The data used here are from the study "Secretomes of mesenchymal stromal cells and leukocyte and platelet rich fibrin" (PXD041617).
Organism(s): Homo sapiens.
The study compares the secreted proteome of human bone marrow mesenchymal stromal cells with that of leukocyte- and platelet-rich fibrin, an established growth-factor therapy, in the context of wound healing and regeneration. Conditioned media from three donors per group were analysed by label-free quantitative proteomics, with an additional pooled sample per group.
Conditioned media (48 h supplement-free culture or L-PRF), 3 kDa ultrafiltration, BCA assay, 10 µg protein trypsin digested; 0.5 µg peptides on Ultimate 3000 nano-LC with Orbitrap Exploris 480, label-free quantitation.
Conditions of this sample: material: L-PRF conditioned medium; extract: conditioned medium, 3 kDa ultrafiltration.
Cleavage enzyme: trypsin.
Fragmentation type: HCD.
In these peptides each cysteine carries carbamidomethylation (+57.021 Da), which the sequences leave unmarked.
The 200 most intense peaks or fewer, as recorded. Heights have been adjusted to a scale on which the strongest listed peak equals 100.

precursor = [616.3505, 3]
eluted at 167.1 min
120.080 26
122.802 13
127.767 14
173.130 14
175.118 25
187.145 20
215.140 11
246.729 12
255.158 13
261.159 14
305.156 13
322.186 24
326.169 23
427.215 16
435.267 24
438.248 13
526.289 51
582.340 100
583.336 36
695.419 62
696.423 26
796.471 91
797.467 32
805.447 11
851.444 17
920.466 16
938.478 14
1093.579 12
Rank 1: VPTVEPLDSLTLFLFR (secure)
Chemical formula: C88H139N19O24 | Calculated monoisotopic mass: 1846.0240 Da | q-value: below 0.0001 | Source protein: Intercellular adhesion molecule 2 (ICAM2, P13598) | Location: 136-151 | Taxon: Homo sapiens | Neutral mass: 1846.030 Da
What each peak is:
175.118,y1
322.186,y2
435.267,y3
582.340,y4
695.419,y5
796.471,y6
526.289,b5
851.444,b8
938.478,b9
305.156,y2-NH3
920.466,b9-H2O
187.145,internal LT-CO
215.140,internal LT
261.159,internal LF
326.169,internal VEP
427.215,internal PTVE
120.080,imm(F)
696.423,y5 M+1